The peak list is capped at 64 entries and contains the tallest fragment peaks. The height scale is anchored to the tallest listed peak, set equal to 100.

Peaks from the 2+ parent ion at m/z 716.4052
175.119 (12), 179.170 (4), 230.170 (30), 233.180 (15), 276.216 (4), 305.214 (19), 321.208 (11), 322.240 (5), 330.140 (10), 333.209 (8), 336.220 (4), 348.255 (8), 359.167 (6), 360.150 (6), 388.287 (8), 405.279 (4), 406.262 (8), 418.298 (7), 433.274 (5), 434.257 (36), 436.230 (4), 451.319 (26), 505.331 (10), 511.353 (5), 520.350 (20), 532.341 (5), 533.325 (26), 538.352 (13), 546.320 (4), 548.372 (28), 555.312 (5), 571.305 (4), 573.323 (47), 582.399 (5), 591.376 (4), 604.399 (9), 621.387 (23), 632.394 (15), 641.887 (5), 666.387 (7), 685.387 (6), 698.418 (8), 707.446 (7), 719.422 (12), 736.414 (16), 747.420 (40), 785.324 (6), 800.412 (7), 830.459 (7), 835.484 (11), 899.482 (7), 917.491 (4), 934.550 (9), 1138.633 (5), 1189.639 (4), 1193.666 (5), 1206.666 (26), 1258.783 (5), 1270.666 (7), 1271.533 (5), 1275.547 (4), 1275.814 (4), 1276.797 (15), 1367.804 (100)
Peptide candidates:
- (tmtpro)-EVVDM(ox)SK(tmtpro) [very high]
PTMs: a TMTpro tag on the N-terminus, oxidation on M5 and a TMTpro tag on K7; Monoisotopic mass: 1430.7936 Da; Explained intensity: 38%; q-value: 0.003; From protein: Uveal autoantigen with coiled-coil domains and ankyrin repeats (Uaca, Q8CGB3); Location: 1224-1230; Species: Mus musculus; Residues whose order the peaks leave open: none
What each peak is: 747.420: b4 | 434.257: b1 | 533.325: b2 | 451.319: y1 | 621.387: y3-CH4SO | 305.214: intact tag | 736.414: y4-CH4SO | 632.394: b3 | 538.352: y2 | 719.422: a4 | 835.484: y5-CH4SO | 505.331: a2 | 934.550: y6-CH4SO | 604.399: a3 | 406.262: a1 | 800.412: y4 | 830.459: b5-CH4SO | 899.482: y5 | 685.387: y3 | 917.491: b6-CH4SO

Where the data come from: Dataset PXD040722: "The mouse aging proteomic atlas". organism=Mus musculus. Conditions of this sample: strain: C57BL/6J; genotype: wild type; mixed in run: ages 6, 15, 24 and 30 months. Digestion protease: trypsin. The instrument was Orbitrap Fusion Lumos.